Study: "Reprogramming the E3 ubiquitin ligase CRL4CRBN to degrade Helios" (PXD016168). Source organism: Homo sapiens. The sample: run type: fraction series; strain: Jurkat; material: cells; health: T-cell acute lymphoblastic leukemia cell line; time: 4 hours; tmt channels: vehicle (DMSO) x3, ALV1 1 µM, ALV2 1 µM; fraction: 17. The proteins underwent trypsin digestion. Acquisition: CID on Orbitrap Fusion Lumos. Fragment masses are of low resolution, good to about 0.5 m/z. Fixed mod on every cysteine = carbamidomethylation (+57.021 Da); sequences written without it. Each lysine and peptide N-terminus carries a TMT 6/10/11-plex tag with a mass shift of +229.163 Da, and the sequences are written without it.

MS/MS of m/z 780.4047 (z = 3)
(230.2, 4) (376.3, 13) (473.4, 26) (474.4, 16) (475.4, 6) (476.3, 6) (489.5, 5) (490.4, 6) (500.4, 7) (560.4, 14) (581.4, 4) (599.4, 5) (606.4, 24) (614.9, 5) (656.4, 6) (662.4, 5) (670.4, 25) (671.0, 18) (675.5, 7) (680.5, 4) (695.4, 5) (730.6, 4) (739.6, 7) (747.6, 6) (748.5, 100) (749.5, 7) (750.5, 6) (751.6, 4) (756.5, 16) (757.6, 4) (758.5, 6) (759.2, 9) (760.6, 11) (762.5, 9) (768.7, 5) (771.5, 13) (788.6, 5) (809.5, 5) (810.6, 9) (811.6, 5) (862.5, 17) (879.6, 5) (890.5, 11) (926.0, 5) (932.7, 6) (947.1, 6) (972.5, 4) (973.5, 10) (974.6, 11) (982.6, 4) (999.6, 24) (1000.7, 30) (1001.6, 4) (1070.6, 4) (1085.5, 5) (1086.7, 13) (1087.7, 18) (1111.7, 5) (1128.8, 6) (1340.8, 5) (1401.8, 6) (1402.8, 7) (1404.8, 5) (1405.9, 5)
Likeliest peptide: MN(deam)GTLDHPDQPDLDAIK (prob. 95%)
Modified residues: deamidation on N2
Chemical formula: C95[13C]8H165N23[15N]2O34S
Monoisotopic mass: 2338.1881 Da
Explained intensity: 41%
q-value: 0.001
Taxon: Homo sapiens
Observed mass: 2338.192 Da
Residues the ladder does not order: M1-N2, G3-D6, P8-D9, P11-D12
Ion assignments:
ion	m/z
y1	376.3
y2	489.5
y3	560.4
y4	675.5
y5	788.6
y7	1000.7
y8	1128.8
y10	1340.8
y10++	671.0
y11++	739.6
y15++	932.7
b2	476.3
b6	862.5
b7	999.6
b7++	500.4
b10++	670.4
b14++	890.5
b15++	926.0
y5-NH3	771.5
y8-NH3	1111.7
b16-H2O++	973.5
b9++ or a4	606.4
y7 M+1	1001.6